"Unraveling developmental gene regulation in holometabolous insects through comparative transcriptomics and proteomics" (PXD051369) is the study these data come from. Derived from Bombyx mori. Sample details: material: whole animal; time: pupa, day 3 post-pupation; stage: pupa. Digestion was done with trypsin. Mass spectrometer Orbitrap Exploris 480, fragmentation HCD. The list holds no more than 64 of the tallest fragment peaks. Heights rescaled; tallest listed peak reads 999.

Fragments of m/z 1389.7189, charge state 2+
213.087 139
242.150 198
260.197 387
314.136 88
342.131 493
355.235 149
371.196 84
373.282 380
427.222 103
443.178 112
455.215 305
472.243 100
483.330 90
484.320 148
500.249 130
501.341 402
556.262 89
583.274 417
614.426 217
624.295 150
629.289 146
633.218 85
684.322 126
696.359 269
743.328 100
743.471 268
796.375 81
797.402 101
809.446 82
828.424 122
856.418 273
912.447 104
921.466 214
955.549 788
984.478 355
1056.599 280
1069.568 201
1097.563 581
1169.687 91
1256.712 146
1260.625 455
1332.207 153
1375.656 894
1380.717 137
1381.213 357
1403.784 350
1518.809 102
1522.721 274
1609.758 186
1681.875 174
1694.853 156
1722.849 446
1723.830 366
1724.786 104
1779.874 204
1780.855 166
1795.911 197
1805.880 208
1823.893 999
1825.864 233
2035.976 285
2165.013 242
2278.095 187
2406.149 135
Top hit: DRVEENIQIYDFSLTPDEIQLLK
Chance of being right: 99%
Modified residues: none | Molecular formula: C124H196N30O42 | Theoretical neutral mass: 2777.4123 Da | Error: +3.9 ppm | Explained intensity: 86% | Protein: Aldo-keto reductase (101746802, H9IVT6) | Residues: 283-305 | Precursor neutral mass: 2777.423 Da | Residues whose order the peaks leave open: R2-E4, P16-D17, L22-K23
Peak labels:
ion	m/z
int PD	213.087
int IQ	242.150
y2+	260.197
int TPD	314.136
int PDE	342.131
int IQI	355.235
int EIQ	371.196
y3+	373.282
int LTPD	427.222
int TPDE	443.178
int PDEI	455.215
y4-H2O+	483.330
y4-NH3+	484.320
b4+	500.249
y4+	501.341
int PDEIQ	583.274
y5+	614.426
b5+	629.289
int PDEIQL	696.359
b6+	743.328
y6+	743.471
b13-H2O++	796.375
a7+	828.424
b7+	856.418
b15++	912.447
y8+	955.549
b8+	984.478
y9+	1056.599
a9+	1069.568
b9+	1097.563
y10+	1169.687
y11+	1256.712
b10+	1260.625
y22++	1332.207
b11+	1375.656
precursor-H2O++	1380.717
precursor-NH3++	1381.213
y12+	1403.784
y13+	1518.809
b12+	1522.721
b13+	1609.758
y14+	1681.875
a14+	1694.853
b14+	1722.849
b15-H2O+	1805.880
b15+	1823.893
b17+	2035.976
b18+	2165.013
b19+	2278.095
b20+	2406.149